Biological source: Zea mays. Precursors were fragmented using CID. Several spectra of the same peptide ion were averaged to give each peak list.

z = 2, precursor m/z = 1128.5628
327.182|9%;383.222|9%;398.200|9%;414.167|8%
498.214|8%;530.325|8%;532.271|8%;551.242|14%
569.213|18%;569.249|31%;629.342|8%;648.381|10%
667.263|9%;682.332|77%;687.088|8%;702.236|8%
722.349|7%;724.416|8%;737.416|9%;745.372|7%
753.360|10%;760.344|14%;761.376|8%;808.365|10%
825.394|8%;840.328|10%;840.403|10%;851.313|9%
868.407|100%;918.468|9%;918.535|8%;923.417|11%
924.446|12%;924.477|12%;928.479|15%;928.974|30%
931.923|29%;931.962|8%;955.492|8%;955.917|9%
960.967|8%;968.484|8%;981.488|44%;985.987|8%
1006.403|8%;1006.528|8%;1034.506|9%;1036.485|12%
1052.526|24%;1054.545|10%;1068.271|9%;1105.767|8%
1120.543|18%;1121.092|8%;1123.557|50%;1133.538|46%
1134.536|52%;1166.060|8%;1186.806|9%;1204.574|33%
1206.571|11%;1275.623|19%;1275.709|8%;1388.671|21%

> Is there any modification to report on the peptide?
None.

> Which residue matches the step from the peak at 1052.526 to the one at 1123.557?
Delta = 71.031; match: alanine (A) (residue mass 71.037).

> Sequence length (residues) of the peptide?
Length: 20 residues.

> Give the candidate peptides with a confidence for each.
#1 GVEDPALWLAAPLDFEELDR: very strong

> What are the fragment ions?
y4 532.271, y6 808.365, y7 923.417, y8 1036.485, y9 1133.538, y10 1204.574, y11 1275.623, y12 1388.671, y16(2+) 928.479, y17(2+) 985.987, b5 498.214, b6 569.249, b7 682.332, b8 868.407, b9 981.488, b10 1052.526, b11 1123.557, b6-H2O 551.242, b10-H2O 1034.506, y16(2+) 13C 928.974, y9 13C 1134.536

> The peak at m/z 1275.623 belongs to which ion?
m/z 1275.623 is assigned as y11, that is, the last 11 residues (AAPLDFEELDR), charge 1+.

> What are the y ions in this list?
y4, y6, y7, y8, y9, y10, y11, y12, y16 and y17.

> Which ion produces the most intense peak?
Peak m/z 868.407 -> b8: the first 8 residues (GVEDPALW), charge 1+.